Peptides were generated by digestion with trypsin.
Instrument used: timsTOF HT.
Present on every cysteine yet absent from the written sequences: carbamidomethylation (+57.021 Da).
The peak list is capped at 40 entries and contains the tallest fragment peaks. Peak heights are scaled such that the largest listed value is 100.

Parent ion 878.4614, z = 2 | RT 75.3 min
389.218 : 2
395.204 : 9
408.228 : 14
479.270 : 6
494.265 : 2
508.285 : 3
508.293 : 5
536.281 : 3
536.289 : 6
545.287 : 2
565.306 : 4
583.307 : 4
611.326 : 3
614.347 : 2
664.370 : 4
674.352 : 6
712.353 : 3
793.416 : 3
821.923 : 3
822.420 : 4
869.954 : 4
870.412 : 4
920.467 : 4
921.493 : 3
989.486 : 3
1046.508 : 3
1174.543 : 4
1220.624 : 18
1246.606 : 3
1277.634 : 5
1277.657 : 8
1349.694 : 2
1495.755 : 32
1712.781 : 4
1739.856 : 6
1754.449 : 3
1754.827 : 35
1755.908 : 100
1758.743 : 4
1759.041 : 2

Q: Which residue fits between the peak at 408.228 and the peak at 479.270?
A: Observed difference: 71.042. Matching residue: alanine (A). Residue mass: 71.037.

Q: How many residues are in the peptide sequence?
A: It has 16 residues.

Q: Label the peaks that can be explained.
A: 395.204: y_3, 508.285: y_4, 565.306: y_5, 664.370: y_6, 793.416: y_7, 921.493: y_8, 1220.624: y_11, 1277.657: y_12, 1495.755: y_14, 821.923: y_15^2, 408.228: b_3, 479.270: b_4, 536.289: b_5, 508.293: a_5, 869.954: precursor-NH3^2, 1755.908: precursor, 822.420: y_15^2 iso1

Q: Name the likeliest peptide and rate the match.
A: IFFAGPTTQEVGIGYR 99%

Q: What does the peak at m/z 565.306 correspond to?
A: The ion at m/z 565.306 is y_5, corresponding to the last 5 residues (GIGYR), charge 1+.

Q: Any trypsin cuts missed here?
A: No missed cleavages.